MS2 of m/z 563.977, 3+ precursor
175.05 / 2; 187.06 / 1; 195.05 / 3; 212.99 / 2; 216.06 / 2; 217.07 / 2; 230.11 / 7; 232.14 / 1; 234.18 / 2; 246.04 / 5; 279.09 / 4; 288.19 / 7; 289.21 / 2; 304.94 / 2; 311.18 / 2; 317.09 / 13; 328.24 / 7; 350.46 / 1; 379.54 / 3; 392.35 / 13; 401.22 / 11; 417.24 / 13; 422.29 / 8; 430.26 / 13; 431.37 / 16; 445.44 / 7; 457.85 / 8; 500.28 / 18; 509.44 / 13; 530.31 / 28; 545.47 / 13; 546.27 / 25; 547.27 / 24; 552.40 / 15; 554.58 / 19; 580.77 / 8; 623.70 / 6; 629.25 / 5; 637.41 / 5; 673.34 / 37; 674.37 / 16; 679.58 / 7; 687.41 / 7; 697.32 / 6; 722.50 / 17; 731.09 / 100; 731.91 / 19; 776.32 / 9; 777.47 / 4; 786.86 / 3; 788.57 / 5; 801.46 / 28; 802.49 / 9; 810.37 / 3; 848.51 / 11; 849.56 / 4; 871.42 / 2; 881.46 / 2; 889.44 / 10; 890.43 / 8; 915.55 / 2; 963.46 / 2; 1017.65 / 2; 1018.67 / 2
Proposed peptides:
  TQSKPFSIQE[+14.0157]LELR 90%
PTMs: methylation on E10
Elemental formula: C75H124N20O24
Matched intensity: 56%
From protein: Nuclear receptor corepressor 2 (NCOR2, Q9Y618)
Location: 2023-2036
Species: Homo sapiens
Observed mass: 1688.909 Da
Order taken from the database: T1-Q2, K4-S7
Fragment matches: [(175.05, "y1"), (288.19, "y2"), (417.24, "y3"), (530.31, "y4"), (673.34, "y5"), (801.46, "y6"), (401.22, "y6^2+"), (457.85, "y7^2+"), (687.41, "y11^2+"), (731.09, "y12^2+"), (230.11, "b2"), (317.09, "b3"), (776.32, "b7"), (889.44, "b8"), (445.44, "b8^2+"), (509.44, "b9^2+"), (580.77, "b10^2+"), (637.41, "b11^2+"), (500.28, "b9-H2O^2+"), (674.37, "y5 13C"), (777.47, "b7 13C"), (802.49, "y6 13C")]

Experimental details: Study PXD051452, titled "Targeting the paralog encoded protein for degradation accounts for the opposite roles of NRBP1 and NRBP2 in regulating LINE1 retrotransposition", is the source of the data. This sample is of Homo sapiens origin. Experimental condition: strain: MCF-7; material: cells; extract: immunoprecipitate, in-gel trypsin digest. Digest: trypsin. Fragments were measured at unit resolution, so match them within 0.5 m/z.